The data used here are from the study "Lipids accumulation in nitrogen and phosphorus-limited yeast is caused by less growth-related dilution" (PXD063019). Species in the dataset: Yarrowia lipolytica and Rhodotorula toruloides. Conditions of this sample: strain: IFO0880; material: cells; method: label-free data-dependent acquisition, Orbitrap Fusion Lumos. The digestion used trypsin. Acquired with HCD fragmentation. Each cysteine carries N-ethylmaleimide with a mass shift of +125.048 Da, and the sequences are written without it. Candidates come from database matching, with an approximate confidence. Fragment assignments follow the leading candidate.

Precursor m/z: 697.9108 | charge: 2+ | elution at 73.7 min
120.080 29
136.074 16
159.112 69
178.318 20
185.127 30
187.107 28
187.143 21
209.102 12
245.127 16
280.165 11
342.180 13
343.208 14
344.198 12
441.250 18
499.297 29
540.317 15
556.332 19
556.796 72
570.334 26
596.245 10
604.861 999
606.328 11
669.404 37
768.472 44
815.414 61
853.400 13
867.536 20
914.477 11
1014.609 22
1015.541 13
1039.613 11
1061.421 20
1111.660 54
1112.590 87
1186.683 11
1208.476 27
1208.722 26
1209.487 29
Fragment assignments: 604.861 [y12 2+]; 159.112 [a2]; 1111.660 [y11]; 768.472 [y8]; 669.404 [y7]; 499.297 [y5]; 120.080 [immonium F]; 187.107 [b2]; 1208.722 [y12]; 570.334 [y6]; 1014.609 [y10]; 867.536 [y9]; 556.332 [y11 2+]; 441.250 [int(VPPF)]; 245.127 [int(PF)]; 540.317 [int(PPFVV)]; 343.208 [y3]; 342.180 [int(PPF)]; 344.198 [int(PFV)]
Putative peptide: SVPPFVVVAGVPAR
Conf.: 99%
Formula: C66H107N17O16
Calculated mass: 1393.8082 Da
Cleavages seen: 9 of 13
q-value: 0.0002
Precursor neutral mass: 1393.807 Da